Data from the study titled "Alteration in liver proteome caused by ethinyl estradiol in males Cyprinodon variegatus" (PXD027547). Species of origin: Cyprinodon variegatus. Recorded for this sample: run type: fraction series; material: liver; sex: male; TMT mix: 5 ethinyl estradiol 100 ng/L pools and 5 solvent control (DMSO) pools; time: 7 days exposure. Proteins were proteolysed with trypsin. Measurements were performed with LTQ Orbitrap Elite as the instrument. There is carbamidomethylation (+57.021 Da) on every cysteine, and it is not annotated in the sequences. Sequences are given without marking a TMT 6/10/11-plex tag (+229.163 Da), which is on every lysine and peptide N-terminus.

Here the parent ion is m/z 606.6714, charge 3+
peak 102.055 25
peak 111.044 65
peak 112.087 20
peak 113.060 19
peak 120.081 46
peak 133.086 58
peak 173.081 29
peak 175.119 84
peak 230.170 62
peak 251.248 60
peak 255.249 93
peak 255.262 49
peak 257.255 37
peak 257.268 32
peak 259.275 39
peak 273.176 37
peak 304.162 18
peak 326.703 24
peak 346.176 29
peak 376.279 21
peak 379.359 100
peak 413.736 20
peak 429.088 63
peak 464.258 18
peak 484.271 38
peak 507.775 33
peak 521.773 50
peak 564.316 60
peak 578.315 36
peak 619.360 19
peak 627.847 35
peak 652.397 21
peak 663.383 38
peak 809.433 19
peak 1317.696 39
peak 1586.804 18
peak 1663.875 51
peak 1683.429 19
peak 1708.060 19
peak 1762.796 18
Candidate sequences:
1. DRPVEESLVLFER, probability 99%
Modifications: only the fixed ones
Formula: C78[13C]4H133N20[15N]O25
Mass error: +2.1 ppm
Backbone bonds with an ion: 7 of 12
Fragment matches:
175.119  y1
230.170  cleaved tag
564.316  y4
521.773  b7^2
120.081  immonium F
1317.696  y11
663.383  y5
484.271  b2-NH3
578.315  b8^2
627.847  b9^2
102.055  immonium E
413.736  b5^2
112.087  immonium R-NH3
809.433  b5-NH3
304.162  y2